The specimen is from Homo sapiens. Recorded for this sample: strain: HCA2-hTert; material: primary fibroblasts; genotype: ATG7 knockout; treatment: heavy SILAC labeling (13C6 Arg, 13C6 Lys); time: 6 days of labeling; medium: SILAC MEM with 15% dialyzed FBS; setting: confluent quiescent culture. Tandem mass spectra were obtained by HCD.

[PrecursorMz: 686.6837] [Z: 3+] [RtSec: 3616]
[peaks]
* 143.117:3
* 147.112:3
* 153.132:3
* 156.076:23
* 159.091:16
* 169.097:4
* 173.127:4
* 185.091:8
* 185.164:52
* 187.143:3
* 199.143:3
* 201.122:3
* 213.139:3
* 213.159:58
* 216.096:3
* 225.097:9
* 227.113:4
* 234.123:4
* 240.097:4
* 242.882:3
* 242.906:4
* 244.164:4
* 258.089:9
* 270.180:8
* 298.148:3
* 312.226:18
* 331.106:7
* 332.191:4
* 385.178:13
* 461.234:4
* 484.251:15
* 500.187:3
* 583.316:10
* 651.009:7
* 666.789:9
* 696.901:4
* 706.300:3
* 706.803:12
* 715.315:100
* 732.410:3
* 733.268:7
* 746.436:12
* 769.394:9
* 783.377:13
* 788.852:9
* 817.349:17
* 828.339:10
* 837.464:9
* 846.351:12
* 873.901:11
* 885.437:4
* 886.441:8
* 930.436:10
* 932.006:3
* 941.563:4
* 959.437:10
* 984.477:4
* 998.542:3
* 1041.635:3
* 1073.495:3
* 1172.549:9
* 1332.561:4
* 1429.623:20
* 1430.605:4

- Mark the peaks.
  147.112 [y(1) +K], 332.191 [y(3) +NA], 461.234 [y(4) +E], 783.377 [y(7) +GHQ], 930.436 [y(8) +F], 1172.549 [y(10) +NQ], 1332.561 [y(11) +C[+57.0215]], 666.789 [y(11)²⁺], 1429.623 [y(12) +P], 715.315 [y(12)²⁺], 788.852 [y(13)²⁺ +F], 817.349 [y(14)²⁺ +G], 873.901 [y(15)²⁺ +L], 213.159 [b(2) +LV], 312.226 [b(3) +V], 201.122 [y(2)-NH3], 706.300 [y(12)-H2O²⁺], 706.803 [y(12)-NH3²⁺], 185.164 [a(2)], 199.143 [int. VV], 258.089 [int. PC[+57.0215]], 270.180 [int. VLG], 500.187 [int. PC[+57.0215]NQ]

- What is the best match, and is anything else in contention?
  LVVLGFPC[+57.0215]NQFGHQENAK [near certain, 99%]

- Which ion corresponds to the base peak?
  m/z 715.315: y(12)²⁺, the last 12 residues (PCNQFGHQENAK), charge 2+.

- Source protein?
  Glutathione peroxidase 1 (GPX1, P07203), residues 71 to 88.

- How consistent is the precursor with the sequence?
  The error is +6.8 ppm, given a calculated m/z of 686.6790.

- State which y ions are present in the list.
  y1, y3, y4, y7, y8, y10, y11, y12, y13, y14 and y15.